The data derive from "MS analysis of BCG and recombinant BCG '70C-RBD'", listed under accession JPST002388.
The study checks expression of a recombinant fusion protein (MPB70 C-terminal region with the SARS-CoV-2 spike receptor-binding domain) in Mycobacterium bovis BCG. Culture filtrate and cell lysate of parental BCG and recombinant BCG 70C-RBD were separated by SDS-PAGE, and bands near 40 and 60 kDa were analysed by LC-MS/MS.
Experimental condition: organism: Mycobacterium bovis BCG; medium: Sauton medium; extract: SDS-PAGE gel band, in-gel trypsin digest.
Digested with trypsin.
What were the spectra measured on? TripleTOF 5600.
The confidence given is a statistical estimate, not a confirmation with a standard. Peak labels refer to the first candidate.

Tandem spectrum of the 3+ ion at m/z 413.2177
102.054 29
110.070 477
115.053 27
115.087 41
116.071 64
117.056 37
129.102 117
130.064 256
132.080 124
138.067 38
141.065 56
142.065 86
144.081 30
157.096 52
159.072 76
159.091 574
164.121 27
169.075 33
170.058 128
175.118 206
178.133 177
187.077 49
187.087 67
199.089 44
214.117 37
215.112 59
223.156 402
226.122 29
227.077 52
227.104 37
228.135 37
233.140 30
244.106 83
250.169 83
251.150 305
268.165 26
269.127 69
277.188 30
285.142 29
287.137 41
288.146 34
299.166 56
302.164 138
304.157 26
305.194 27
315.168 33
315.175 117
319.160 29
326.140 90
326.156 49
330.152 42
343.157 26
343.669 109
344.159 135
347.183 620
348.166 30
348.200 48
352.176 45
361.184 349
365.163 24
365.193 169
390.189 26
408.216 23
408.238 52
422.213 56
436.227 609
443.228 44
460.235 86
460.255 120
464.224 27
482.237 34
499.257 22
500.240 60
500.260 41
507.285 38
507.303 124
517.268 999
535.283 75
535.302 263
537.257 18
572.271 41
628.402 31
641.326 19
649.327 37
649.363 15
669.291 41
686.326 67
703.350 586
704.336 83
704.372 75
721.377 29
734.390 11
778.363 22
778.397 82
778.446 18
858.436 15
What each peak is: 102.054 -> immonium E, 110.070 -> immonium H, 129.102 -> internal GV-CO, 157.096 -> internal GV, 159.091 -> immonium W, 175.118 -> y1, 214.117 -> internal GVG, 223.156 -> a2, 228.135 -> internal IN, 233.140 -> b2-H2O, 244.106 -> internal WG, 251.150 -> b2, 287.137 -> y2-NH3, 304.157 -> y2, 343.157 -> internal GVGE, 343.669 -> y6-NH3++, 344.159 -> y3-NH3, 347.183 -> b3-H2O, 348.166 -> b3-NH3, 352.176 -> y6++, 361.184 -> y3, 365.193 -> b3, 436.227 -> b4, 443.228 -> y4-NH3, 460.255 -> y4, 499.257 -> y5-H2O, 500.240 -> y5-NH3, 507.303 -> a5, 517.268 -> y5, 535.302 -> b5, 686.326 -> y6-NH3, 703.350 -> y6, 721.377 -> b6, 778.397 -> b7
Best match: HINAVWGVGER
Reliability: secure
Modified residues: none
Elemental formula: C55H84N18O15
Theoretical neutral mass: 1236.6364 Da
Precursor error: -4.1 ppm
Bonds covered: 9 of 10
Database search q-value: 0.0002
Order not shown by the fragments: H1-I2